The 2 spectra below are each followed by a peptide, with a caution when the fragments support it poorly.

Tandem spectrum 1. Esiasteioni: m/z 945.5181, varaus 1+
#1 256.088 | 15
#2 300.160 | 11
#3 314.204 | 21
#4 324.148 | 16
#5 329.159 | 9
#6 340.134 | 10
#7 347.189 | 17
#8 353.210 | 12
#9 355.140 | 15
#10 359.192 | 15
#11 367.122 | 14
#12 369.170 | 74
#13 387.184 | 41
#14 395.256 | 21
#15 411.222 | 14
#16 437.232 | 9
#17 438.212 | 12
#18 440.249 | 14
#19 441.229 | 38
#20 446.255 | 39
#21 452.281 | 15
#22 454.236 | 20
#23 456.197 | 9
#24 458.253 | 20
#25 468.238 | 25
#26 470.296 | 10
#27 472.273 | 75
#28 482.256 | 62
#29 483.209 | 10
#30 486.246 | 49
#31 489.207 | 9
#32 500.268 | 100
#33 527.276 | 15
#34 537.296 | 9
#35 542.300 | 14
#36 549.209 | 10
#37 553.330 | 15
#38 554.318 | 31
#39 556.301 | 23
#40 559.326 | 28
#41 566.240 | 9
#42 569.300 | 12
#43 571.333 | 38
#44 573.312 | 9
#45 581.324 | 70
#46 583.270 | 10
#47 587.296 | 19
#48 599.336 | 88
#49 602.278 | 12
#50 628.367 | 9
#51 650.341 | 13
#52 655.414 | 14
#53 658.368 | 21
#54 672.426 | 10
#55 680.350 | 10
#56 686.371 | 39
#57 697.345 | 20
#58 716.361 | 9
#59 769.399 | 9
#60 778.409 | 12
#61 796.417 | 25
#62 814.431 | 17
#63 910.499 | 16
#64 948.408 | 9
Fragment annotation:
300.160	b(3)
347.189	y(3)
359.192	a(4)
369.170	b(4)-H2O
387.184	b(4)
446.255	y(4)
472.273	a(5)
482.256	b(5)-H2O
500.268	b(5)
571.333	a(6)
581.324	b(6)-H2O
599.336	b(6)
628.367	y(6)-H2O
686.371	y(7)-NH3
796.417	b(8)-H2O
814.431	b(8)
Peptide matches:
- ELGSLVQSL 60%
- GESILVSQL 25%
Observed mass: 944.511 Da

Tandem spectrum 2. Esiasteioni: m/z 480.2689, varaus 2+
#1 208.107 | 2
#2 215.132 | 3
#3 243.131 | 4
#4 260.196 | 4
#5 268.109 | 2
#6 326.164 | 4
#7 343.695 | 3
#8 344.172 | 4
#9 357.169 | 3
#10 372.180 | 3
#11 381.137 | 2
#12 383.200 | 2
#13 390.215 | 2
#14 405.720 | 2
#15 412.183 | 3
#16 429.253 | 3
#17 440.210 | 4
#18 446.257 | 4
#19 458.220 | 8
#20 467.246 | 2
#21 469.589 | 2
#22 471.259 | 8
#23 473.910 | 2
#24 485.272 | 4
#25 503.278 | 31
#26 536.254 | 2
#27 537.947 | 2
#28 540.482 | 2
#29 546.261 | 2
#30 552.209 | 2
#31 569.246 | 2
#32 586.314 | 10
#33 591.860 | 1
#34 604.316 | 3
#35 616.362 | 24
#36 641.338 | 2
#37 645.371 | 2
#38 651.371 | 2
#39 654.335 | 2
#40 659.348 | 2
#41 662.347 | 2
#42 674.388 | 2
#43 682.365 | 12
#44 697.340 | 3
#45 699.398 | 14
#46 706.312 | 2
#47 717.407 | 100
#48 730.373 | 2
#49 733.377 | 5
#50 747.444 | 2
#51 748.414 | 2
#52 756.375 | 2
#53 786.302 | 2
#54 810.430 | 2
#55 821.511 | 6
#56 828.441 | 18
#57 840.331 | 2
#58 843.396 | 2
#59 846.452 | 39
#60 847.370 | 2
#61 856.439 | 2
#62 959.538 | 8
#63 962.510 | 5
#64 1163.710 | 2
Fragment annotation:
243.131	b(2)
260.196	y(2)
326.164	b(3)-H2O
357.169	int(LGGE)
372.180	int(GGEK)
405.720	b(8)-H2O++
446.257	y(4)
471.259	parent-H2O++
485.272	y(5)-H2O
503.278	y(5)
616.362	y(6)
699.398	y(7)-H2O
717.407	y(7)
810.430	b(8)-H2O
828.441	b(8)
846.452	y(8)
959.538	parent
Peptide matches:
- LETLGGEKL 80%
- LETIEVKGA 15%
Observed mass: 958.523 Da

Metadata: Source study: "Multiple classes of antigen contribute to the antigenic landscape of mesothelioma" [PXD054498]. The analysed material came from Homo sapiens. Conditions of this sample: material: pleural effusion cells; clinical group: epithelioid malignant pleural mesothelioma; extract: HLA class I peptides (W6/32 immunoprecipitation). There was no protease digestion in this experiment. Acquisition was done on Bruker Daltonics timsTOF series.